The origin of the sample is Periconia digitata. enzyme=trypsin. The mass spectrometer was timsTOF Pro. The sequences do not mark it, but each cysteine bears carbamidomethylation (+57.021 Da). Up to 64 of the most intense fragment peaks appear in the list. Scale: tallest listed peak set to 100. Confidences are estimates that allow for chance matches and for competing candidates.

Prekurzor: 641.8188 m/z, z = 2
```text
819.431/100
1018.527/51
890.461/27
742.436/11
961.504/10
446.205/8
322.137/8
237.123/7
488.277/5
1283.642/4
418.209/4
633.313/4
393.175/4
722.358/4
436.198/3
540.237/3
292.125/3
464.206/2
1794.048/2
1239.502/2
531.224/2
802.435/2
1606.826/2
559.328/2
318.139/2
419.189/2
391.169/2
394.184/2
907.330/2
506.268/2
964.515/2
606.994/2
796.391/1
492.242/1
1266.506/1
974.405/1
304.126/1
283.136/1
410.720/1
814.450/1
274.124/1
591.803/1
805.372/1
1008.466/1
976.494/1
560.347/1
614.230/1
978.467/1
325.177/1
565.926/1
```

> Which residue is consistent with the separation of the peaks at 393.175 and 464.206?
Measured gap 71.031 versus residue mass 71.037: a match to alanine (A).

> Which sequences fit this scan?
TYGAAPYAAELR
Confidence: 99%

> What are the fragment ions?
a(2) (237.123), internal YGA (292.125), b(3)-H2O (304.126), b(3) (322.137), b(4) (393.175), b(5)-H2O (446.205), b(5) (464.206), y(4) (488.277), prec-NH3²⁺ (633.313), y(7) (819.431), y(8) (890.461), y(9) (961.504), y(10) (1018.527)

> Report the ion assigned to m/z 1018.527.
m/z 1018.527: y(10), the last 10 residues (GAAPYAAELR), charge 1+.

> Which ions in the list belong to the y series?
y4, y7, y8, y9 and y10.

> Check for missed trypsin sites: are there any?
None were missed.

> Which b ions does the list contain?
b3, b4 and b5.